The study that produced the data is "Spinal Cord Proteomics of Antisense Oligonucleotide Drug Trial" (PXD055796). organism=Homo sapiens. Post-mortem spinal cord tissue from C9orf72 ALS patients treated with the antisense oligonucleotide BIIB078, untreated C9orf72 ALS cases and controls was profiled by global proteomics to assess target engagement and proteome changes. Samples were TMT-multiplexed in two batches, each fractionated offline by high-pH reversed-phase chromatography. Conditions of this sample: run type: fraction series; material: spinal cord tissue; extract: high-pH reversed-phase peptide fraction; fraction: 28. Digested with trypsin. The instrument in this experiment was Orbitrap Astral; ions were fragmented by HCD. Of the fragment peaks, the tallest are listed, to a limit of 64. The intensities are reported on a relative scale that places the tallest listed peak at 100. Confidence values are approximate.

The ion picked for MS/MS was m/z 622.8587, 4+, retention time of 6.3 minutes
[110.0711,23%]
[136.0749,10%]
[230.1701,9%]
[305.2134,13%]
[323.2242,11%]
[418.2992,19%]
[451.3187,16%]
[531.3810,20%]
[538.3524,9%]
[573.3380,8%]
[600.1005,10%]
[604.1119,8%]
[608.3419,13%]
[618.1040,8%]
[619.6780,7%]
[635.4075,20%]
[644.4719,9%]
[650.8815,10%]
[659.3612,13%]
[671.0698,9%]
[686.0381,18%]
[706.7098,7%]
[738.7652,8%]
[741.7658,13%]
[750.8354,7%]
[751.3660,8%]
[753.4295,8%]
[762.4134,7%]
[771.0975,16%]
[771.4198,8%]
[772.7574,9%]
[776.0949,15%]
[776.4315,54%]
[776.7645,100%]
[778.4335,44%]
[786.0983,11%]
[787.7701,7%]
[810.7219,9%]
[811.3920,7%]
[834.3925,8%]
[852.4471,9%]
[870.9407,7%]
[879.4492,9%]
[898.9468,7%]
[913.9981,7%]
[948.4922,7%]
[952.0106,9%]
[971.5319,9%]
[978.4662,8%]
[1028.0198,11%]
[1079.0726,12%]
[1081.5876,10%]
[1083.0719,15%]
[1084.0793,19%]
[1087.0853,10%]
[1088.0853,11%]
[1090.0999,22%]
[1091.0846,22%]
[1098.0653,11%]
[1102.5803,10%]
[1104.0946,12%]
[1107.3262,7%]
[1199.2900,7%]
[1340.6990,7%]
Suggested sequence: [TMTpro]-LILAANRDEFYSRPSK[TMTpro]
Match confidence: probable
Mods: a TMTpro tag on the N-terminus and a TMTpro tag on K16
Matched intensity: 16%
Cleavages seen: 8 of 15
Protein: Transport and Golgi organization protein 2 homolog (TANGO2, Q6ICL3)
Position in protein: 20-35
Observed mass: 2487.406 Da
Order not fixed by the main ion series: A4-D8, F10-R13
Ion assignments:
m/z 136.07: imm. Y
m/z 305.21: tag ion
m/z 418.30: b1
m/z 451.32: y1
m/z 531.38: b2
m/z 538.35: y2
m/z 635.41: y3
m/z 644.47: b3
m/z 650.88: b9++
m/z 659.36: y8++